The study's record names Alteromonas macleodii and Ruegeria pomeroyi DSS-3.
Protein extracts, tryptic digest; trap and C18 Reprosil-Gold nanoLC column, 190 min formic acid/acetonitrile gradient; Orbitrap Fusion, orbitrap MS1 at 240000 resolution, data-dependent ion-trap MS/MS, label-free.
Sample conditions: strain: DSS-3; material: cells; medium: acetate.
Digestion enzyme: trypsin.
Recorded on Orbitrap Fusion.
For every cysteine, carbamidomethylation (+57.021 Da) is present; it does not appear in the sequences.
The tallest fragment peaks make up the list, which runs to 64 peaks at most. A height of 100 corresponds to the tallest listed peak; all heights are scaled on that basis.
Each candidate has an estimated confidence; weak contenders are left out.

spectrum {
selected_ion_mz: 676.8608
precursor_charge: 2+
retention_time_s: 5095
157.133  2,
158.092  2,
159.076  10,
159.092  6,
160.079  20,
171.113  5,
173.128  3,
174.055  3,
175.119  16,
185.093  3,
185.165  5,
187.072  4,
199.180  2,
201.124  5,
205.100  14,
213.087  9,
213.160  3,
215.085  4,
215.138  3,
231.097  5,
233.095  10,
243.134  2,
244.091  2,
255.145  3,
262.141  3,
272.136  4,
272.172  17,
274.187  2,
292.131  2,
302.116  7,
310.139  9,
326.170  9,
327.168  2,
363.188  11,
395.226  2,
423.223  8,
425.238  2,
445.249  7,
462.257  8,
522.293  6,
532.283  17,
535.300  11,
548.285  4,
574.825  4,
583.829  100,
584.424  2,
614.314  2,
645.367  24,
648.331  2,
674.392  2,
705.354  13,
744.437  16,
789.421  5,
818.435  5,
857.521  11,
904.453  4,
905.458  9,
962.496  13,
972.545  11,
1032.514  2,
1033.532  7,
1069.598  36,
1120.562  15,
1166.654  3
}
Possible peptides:
1) DAPPDLVLSGVNR, probability 0.99
Formula: C58H97N17O20
Intensity explained: 61%
Bond coverage: 9 of 12
From protein: 5'-nucleotidase SurE (surE, Q5LQ08)
Location: 85-97
Taxon: Ruegeria pomeroyi
Measured neutral mass: 1351.707 Da
Stretches of unproven order: D1-A2, G10-N12
Assignments:
175.119: y1 +R
445.249: y4 +GVN
532.283: y5 +S
645.367: y6 +L
744.437: y7 +V
857.521: y8 +L
972.545: y9 +D
1069.598: y10 +P
535.300: y10(2+)
1166.654: y11 +P
583.829: y11(2+)
187.072: b2 +DA
158.092: y1-NH3
272.136: y2-NH3
574.825: y11-H2O(2+)
159.076: a2
173.128: internal LS-CO
185.093: internal PD-CO
185.165: internal LV-CO
201.124: internal LS
213.087: internal PD
213.160: internal LV
310.139: internal PPD
326.170: internal PDL
423.223: internal PPDL
425.238: internal PDLV
522.293: internal PPDLV
Likely interfering peptide: MTSAGSLGWVTDK [z=2] - b2 233.095, y2 262.141, y3 363.188, y4 462.257, y5 648.331, y6 705.354, y7 818.435, y9 962.496, y10 1033.532, y11 1120.562